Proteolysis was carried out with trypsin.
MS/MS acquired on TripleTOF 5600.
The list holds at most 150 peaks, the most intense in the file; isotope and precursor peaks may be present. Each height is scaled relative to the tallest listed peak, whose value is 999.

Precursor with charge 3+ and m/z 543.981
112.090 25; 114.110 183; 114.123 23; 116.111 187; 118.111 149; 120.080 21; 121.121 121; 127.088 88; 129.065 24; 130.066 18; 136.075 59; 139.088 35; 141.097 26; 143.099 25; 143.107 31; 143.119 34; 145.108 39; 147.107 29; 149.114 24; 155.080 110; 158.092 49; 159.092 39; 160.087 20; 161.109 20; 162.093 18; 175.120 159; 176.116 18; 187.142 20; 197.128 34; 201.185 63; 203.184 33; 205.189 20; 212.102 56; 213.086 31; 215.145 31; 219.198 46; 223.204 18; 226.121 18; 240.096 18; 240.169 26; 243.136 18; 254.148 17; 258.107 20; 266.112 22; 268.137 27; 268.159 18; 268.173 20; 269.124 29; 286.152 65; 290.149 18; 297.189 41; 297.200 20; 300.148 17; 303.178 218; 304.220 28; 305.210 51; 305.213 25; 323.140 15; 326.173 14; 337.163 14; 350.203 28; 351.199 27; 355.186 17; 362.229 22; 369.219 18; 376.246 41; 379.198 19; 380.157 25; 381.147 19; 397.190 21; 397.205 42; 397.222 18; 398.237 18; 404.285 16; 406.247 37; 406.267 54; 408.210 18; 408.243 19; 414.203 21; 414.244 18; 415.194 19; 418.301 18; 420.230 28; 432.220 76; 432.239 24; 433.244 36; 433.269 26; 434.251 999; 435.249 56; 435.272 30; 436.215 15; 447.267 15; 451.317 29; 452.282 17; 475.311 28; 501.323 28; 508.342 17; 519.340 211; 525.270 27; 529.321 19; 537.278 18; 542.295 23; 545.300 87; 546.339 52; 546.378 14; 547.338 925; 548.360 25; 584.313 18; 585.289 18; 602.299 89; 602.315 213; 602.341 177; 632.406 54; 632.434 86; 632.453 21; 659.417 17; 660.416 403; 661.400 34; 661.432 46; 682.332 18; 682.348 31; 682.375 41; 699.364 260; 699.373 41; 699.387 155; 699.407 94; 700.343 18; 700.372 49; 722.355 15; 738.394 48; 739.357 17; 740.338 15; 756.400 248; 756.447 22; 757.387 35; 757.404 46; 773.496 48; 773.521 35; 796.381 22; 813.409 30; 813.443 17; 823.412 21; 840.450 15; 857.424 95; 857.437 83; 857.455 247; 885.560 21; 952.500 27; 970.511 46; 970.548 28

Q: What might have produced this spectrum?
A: (itraq8)-ELLLTGPGLEQR
Match confidence: 0.99
Close rivals: none

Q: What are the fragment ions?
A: 114.110 reporter ion, 114.123 reporter ion, 116.111 reporter ion, 118.111 reporter ion, 121.121 reporter ion, 127.088 internal-GP-CO, 155.080 internal-GP, 158.092 y_1-NH3, 175.120 y_1, 212.102 internal-GPG, 240.096 internal-EQ-H2O, 258.107 internal-EQ, 286.152 y_2-NH3, 303.178 y_2, 305.213 tag ion, 397.205 internal-PGLE, 406.267 a_1, 414.203 y_3-H2O, 415.194 y_3-NH3, 420.230 y_8-H2O²⁺, 432.220 y_3, 434.251 b_1, 519.340 a_2, 529.321 b_2-H2O, 547.338 b_2, 584.313 y_5-H2O, 585.289 y_5-NH3, 602.315 y_5, 632.434 a_3, 660.416 b_3, 682.348 y_6-NH3, 699.373 y_6, 738.394 y_7-H2O, 756.400 y_7, 757.404 y_7 iso1, 773.496 b_4, 857.455 y_8, 970.548 y_9

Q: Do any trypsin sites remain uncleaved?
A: Count: 0.

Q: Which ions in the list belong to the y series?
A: y1, y2, y3, y5, y6, y7, y8 and y9.

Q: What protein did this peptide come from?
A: B3/B4 tRNA-binding domain-containing protein (LRRC47, A0ABI8AMI9), residues 26 to 37.